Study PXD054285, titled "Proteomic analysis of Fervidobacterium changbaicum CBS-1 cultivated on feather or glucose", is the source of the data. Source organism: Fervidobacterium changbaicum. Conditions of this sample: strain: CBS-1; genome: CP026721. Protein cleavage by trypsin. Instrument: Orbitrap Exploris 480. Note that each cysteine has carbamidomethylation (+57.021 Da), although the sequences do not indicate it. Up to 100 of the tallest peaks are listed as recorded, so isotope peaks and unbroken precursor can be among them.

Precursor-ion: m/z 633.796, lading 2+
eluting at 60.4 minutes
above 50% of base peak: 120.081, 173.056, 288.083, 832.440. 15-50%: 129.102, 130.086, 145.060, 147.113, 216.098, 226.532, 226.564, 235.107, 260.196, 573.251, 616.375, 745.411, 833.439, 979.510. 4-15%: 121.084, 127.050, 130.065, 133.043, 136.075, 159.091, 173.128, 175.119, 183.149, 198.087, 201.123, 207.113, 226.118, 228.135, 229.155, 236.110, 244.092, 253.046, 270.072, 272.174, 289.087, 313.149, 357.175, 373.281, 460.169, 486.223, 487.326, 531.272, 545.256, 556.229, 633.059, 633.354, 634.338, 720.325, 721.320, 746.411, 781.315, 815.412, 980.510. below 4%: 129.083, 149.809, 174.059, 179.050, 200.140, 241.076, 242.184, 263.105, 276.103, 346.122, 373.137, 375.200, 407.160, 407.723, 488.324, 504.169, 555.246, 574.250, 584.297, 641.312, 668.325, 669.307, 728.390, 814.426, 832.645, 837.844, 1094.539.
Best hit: DGDFSEENLIK
ID confidence: confident, 99%
Alternatives: none close
Formula: C54H83N13O22
Intensity explained: 70%
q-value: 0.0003
Source protein: Methionine--tRNA ligase (metG, A0ABX5QQR1)
Identified fragments: 120.081: immonium F; 288.083: b3; 832.440: y7; 173.056: b2; 147.113: y1; 235.107: int. FS; 833.439: y7 isotope; 745.411: y6; 979.510: y8; 145.060: a2; 216.098: int. EN-CO; 129.102: y1-H2O; 130.086: y1-NH3; 260.196: y2; 487.326: y4; 980.510: y8 isotope; 270.072: b3-H2O; 244.092: int. EN; 207.113: int. FS-CO; 460.169: int. SEEN; 373.281: y3; 746.411: y6 isotope; 357.175: int. ENL; 121.084: immonium F isotope; 289.087: b3 isotope; 486.223: int. EENL; 228.135: int. NL; 815.412: y7-NH3; 236.110: int. FS isotope; 200.140: int. NL-CO; 373.137: int. EEN; 1094.539: y9; 174.059: b2 isotope; 263.105: int. DF; 346.122: int. SEE; 728.390: y6-NH3; 814.426: y7-H2O; 407.723: y7-H2O++; 242.184: y2-H2O; 504.169: b5-H2O